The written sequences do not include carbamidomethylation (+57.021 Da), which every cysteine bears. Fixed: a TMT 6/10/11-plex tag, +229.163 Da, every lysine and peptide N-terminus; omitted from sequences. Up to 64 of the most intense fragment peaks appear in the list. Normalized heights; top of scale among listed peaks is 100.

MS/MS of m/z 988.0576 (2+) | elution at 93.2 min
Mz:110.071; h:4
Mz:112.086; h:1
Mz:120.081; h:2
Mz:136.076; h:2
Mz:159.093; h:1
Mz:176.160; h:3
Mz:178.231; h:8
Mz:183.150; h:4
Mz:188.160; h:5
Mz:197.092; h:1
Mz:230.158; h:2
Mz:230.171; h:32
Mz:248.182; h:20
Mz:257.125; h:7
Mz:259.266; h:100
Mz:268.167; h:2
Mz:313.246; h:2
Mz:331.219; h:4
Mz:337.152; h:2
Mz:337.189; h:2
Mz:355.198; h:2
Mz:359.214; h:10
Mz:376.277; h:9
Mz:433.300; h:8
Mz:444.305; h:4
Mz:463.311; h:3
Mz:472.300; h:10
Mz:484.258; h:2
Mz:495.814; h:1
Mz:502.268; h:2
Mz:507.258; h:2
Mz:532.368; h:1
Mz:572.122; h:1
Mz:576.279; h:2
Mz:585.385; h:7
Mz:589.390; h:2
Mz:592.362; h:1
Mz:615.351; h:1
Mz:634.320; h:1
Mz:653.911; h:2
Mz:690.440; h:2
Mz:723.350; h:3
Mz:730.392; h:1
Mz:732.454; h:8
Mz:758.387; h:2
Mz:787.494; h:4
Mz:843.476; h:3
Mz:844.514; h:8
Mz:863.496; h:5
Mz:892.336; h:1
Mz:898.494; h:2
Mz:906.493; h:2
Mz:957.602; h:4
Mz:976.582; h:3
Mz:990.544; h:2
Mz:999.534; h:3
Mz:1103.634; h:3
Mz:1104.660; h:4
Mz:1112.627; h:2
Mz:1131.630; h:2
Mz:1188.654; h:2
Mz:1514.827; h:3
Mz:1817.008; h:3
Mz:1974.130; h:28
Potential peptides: {"EIIFMITGSGAYSK": "90%"}
Formula: C85[13C]8H149N17[15N]2O25S
Theoretical neutral mass: 1974.0902 Da
Error: +5.3 ppm
Explained intensity: 28%
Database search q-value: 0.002
Protein match: Peptide chain release factor 1 (prfA, P45872)
Location: 160-173
Species: Bacillus subtilis
Residues the ladder does not order: G8-Y12
What each peak is:
Mz:110.071; h:4; annotation:?
Mz:112.086; h:1; annotation:?
Mz:120.081; h:2; annotation:F immonium
Mz:136.076; h:2; annotation:Y immonium
Mz:159.093; h:1; annotation:?
Mz:176.160; h:3; annotation:?
Mz:178.231; h:8; annotation:?
Mz:183.150; h:4; annotation:?
Mz:188.160; h:5; annotation:?
Mz:197.092; h:1; annotation:?
Mz:230.158; h:2; annotation:?
Mz:230.171; h:32; annotation:tag ion
Mz:248.182; h:20; annotation:?
Mz:257.125; h:7; annotation:?
Mz:259.266; h:100; annotation:?
Mz:268.167; h:2; annotation:?
Mz:313.246; h:2; annotation:?
Mz:331.219; h:4; annotation:a1
Mz:337.152; h:2; annotation:?
Mz:337.189; h:2; annotation:?
Mz:355.198; h:2; annotation:?
Mz:359.214; h:10; annotation:b1
Mz:376.277; h:9; annotation:y1
Mz:433.300; h:8; annotation:?
Mz:444.305; h:4; annotation:a2
Mz:463.311; h:3; annotation:y2
Mz:472.300; h:10; annotation:b2
Mz:484.258; h:2; annotation:?
Mz:495.814; h:1; annotation:?
Mz:502.268; h:2; annotation:?
Mz:507.258; h:2; annotation:?
Mz:532.368; h:1; annotation:?
Mz:572.122; h:1; annotation:?
Mz:576.279; h:2; annotation:?
Mz:585.385; h:7; annotation:b3
Mz:589.390; h:2; annotation:?
Mz:592.362; h:1; annotation:?
Mz:615.351; h:1; annotation:?
Mz:634.320; h:1; annotation:?
Mz:653.911; h:2; annotation:?
Mz:690.440; h:2; annotation:?
Mz:723.350; h:3; annotation:?
Mz:730.392; h:1; annotation:?
Mz:732.454; h:8; annotation:b4
Mz:758.387; h:2; annotation:?
Mz:787.494; h:4; annotation:?
Mz:843.476; h:3; annotation:?
Mz:844.514; h:8; annotation:?
Mz:863.496; h:5; annotation:b5
Mz:892.336; h:1; annotation:?
Mz:898.494; h:2; annotation:y7
Mz:906.493; h:2; annotation:?
Mz:957.602; h:4; annotation:?
Mz:976.582; h:3; annotation:b6
Mz:990.544; h:2; annotation:?
Mz:999.534; h:3; annotation:y8
Mz:1103.634; h:3; annotation:?
Mz:1104.660; h:4; annotation:?
Mz:1112.627; h:2; annotation:y9
Mz:1131.630; h:2; annotation:?
Mz:1188.654; h:2; annotation:?
Mz:1514.827; h:3; annotation:?
Mz:1817.008; h:3; annotation:?
Mz:1974.130; h:28; annotation:?

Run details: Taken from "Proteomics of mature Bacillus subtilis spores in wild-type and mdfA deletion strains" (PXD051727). The sample is from Bacillus subtilis PY79. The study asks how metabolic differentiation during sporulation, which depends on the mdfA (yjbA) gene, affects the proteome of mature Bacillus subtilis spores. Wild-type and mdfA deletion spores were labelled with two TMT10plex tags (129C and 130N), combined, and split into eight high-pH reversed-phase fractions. Sample details: strain: PY79; material: mature spores; extract: high pH reversed-phase peptide fraction; fraction: 7. The proteins were cleaved with trypsin. Spectrometer: Orbitrap Fusion.